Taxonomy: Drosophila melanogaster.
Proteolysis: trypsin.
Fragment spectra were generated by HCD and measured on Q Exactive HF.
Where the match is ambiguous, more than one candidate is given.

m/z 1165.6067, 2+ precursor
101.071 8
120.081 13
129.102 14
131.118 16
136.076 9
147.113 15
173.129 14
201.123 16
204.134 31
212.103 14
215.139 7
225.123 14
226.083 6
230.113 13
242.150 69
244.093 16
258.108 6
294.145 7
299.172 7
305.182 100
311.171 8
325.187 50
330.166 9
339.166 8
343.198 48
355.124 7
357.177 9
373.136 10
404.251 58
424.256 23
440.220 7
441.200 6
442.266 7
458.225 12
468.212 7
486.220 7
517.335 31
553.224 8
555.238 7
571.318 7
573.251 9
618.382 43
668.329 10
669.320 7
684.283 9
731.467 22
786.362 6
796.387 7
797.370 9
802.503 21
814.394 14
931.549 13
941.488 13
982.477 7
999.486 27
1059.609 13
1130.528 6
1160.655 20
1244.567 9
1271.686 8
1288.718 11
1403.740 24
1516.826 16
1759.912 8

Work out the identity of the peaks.
147.113 is y1, 204.134 is y2, 305.182 is y3, 404.251 is y4, 517.335 is y5, 618.382 is y6, 731.467 is y7, 802.503 is y8, 931.549 is y9, 1059.609 is y10, 1160.655 is y11, 1288.718 is y12, 1403.740 is y13, 1516.826 is y14, 1759.912 is y16, 242.150 is b2, 343.198 is b3, 442.266 is b4, 814.394 is b7, 129.102 is y1-H2O, 1271.686 is y12-NH3, 225.123 is b2-NH3, 325.187 is b3-H2O, 424.256 is b4-H2O, 668.329 is b6-NH3, 796.387 is b7-H2O, 797.370 is b7-NH3, 173.129 is internal TV-CO, 201.123 is internal TV, 212.103 is internal QT-H2O, 215.139 is internal LT, 226.083 is internal EN-H2O, 230.113 is internal QT, 244.093 is internal EN, 258.108 is internal QE, 330.166 is internal TVE, 339.166 is internal NEL-H2O, 355.124 is internal ENE-H2O, 357.177 is internal NEL, 373.136 is internal ENE, 458.225 is internal QTVE, 486.220 is internal ENEL, 101.071 is Q immonium

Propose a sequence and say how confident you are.
1. IQTVENELDQTQEALTLVTGK (confidence 99%)

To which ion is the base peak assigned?
It is y3 at m/z 305.182: the last 3 residues (TGK), charge 1+.